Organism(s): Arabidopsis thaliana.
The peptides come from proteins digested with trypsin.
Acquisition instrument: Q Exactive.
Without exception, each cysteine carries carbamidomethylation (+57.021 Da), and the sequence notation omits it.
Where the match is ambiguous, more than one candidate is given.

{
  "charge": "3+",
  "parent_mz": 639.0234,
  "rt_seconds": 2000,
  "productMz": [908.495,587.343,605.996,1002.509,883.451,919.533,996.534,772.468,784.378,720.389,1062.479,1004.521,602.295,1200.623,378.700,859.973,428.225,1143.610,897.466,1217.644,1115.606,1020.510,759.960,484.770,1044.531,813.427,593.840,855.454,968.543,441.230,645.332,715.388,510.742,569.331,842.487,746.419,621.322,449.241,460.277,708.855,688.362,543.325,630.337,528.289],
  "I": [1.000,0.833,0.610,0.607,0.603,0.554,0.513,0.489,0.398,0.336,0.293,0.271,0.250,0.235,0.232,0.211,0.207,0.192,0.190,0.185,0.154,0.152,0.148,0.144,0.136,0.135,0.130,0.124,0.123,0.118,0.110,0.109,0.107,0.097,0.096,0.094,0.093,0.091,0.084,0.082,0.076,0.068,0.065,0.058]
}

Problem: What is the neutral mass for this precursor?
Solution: Neutral mass: 1914.048 Da; formula: (m/z − 1.00728) × 3.

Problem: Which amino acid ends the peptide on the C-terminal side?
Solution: K = lysine.

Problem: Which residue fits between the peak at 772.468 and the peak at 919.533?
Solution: The residue matching the gap of 147.065 is phenylalanine (F), residue mass 147.068.

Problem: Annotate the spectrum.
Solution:
908.495  y15++
587.343  y5
883.451  b7
919.533  y8
996.534  b8
772.468  y7
784.378  internal PGRFYY
720.389  b6
1200.623  b10
859.973  y14++
1143.610  b9
1115.606  a9
855.454  a7
968.543  a8
569.331  y5-H2O
621.322  internal PGRFY
460.277  y8++

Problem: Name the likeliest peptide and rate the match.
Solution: VPGRFYYLFGKPIETK
Match confidence: 99%

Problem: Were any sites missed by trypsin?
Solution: 1 missed, following R4.